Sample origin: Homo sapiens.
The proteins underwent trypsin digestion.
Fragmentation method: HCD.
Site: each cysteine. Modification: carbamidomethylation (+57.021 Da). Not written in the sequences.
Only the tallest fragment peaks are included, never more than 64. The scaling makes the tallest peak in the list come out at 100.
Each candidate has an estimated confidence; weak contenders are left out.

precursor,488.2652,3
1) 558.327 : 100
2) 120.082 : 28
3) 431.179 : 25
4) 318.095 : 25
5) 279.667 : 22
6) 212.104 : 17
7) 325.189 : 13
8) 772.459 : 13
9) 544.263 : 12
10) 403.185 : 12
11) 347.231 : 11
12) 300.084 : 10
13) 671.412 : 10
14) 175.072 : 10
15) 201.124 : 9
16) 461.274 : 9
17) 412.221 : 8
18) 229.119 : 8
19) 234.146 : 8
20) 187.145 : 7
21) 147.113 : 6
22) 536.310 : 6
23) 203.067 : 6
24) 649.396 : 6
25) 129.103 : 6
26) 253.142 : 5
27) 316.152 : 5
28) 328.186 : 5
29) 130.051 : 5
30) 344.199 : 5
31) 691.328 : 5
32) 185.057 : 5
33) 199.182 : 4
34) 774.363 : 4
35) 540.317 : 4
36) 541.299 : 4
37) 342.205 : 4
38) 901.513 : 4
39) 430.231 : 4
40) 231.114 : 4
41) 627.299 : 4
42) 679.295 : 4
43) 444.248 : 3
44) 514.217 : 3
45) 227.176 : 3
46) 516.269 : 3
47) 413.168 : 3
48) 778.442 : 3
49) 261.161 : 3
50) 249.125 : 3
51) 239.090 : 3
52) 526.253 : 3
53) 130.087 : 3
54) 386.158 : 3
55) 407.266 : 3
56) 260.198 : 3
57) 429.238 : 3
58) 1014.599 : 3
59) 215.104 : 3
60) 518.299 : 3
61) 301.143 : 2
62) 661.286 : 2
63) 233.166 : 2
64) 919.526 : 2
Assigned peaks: imm. F (120.08), y1-H2O (129.10), y1-NH3 (130.09), y1 (147.11), a2 (175.07), b2-H2O (185.06), int IL-CO (199.18), int LS (201.12), b2 (203.07), int PN (212.10), int IL (227.18), int DI (229.12), int FT-H2O (231.11), int LF-CO (233.17), y2 (234.15), int FT (249.13), int LF (261.16), y5++ (279.67), b3-H2O (300.08), int SDI (316.15), b3 (318.10), int LPN (325.19), int DIL (342.21), y3 (347.23), a4 (403.19), int PNLS (412.22), b4-H2O (413.17), int SDIL (429.24), b4 (431.18), y4-NH3 (444.25), y4 (461.27), a5 (516.27), b5-H2O (526.25), y5-H2O (540.32), y5-NH3 (541.30), b5 (544.26), y5 (558.33), y6 (671.41), b6 (691.33), y7 (772.46), b7-H2O (774.36), y8-H2O (901.51), y8 (919.53), y9-H2O (1014.60)
Candidates:
1) DSDILFTLPNLSK (99%)
Theoretical neutral mass: 1461.7715 Da
Cleavages seen: 11 of 12
Protein match: Glycoprotein integral membrane protein 1 (GINM1, Q9NU53)
Position in protein: 182-194
Neutral mass: 1461.774 Da